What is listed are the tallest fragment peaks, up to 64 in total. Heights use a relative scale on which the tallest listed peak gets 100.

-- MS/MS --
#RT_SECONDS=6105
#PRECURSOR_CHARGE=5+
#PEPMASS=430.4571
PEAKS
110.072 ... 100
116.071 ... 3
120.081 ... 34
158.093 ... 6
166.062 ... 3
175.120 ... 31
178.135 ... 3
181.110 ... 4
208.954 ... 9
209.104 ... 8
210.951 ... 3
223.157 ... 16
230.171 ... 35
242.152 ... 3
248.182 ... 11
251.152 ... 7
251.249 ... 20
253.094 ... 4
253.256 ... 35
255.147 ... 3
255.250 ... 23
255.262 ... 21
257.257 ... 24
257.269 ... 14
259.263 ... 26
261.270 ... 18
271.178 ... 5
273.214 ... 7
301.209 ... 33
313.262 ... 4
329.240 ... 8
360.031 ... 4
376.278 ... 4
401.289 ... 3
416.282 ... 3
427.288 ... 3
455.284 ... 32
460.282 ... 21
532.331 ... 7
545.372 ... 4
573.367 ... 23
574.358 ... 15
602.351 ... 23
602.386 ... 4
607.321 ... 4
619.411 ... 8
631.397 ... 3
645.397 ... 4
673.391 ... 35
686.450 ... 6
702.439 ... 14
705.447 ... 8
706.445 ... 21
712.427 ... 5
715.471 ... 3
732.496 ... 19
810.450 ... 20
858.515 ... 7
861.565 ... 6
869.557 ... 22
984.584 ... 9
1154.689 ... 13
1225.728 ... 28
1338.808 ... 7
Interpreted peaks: y1 +R = 175.120 | y3 +SK[TMT6plex] = 619.411 | y4 +I = 732.496 | y5 +H = 869.557 | y6 +D = 984.584 | y8 +GL = 1154.689 | y9 +A = 1225.728 | y10 +L = 1338.808 | b1 +[TMT6plex]-A = 301.209 | b3 +PG = 455.284 | b4 +F = 602.351 | b5 +A = 673.391 | b6 +H = 810.450 | y1-NH3 = 158.093 | y3-NH3 = 602.386 | y4-NH3 = 715.471 | a1 = 273.214 | a3 = 427.288 | a4 = 574.358 | a5 = 645.397 | int. AH-CO = 181.110 | int. AH = 209.104 | int. HL-CO = 223.157 | int. LAG = 242.152 | int. HL = 251.152 | int. DH = 253.094 | imm H = 110.072 | imm F = 120.081 | intact tag = 230.171
Match: [TMT6plex]-APGFAHLAGLDHISK[TMT6plex]R, 0.99
Calculated mass: 2147.2369 Da | Protein: Complex I-49kD (MGAL_10B067506, A0A8B6F6I0) | Species: Mytilus galloprovincialis | Measured neutral mass: 2147.249 Da

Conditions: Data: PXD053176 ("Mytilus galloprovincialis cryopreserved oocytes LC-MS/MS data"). Sample origin: Mytilus galloprovincialis. Conditions of this sample: material: oocytes; multiplexed conditions: seawater control, DMSO 1.5 M, ethylene glycol 1.5 M, each cryoprotectant with flash freezing or monitored slow freezing; fraction: 8. Proteolytic enzyme: trypsin. MS instrument: LTQ Orbitrap Elite.